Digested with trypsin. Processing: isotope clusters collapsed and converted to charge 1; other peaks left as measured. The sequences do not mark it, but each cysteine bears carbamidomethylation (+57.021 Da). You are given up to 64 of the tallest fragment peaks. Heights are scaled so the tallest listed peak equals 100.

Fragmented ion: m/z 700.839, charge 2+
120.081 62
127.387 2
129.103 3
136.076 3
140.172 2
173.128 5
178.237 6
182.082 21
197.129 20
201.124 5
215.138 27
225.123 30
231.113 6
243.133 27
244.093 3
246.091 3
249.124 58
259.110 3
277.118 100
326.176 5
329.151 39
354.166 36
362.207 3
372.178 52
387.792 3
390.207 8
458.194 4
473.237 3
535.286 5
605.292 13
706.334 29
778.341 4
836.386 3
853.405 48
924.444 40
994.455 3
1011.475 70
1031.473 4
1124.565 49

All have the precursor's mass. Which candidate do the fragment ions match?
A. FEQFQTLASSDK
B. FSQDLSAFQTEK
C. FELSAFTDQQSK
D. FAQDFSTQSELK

Candidate C, FELSAFTDQQSK. b and y ion matches: 2 for A, 0 for B, 9 for C and 0 for D.

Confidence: 99%
Peak annotations:
  120.081 immonium F
  129.103 y1-H2O
  173.128 int. LS-CO
  201.124 int. LS
  215.138 int. EL-CO
  225.123 int. EL-H2O
  243.133 int. EL
  244.093 int. DQ
  249.124 a2
  259.110 b2-H2O
  277.118 b2
  362.207 y3
  390.207 b3
  473.237 y4-NH3
  605.292 y5
  706.334 y6
  836.386 y7-NH3
  853.405 y7
  924.444 y8
  994.455 y9-NH3
  1011.475 y9
  1124.565 y10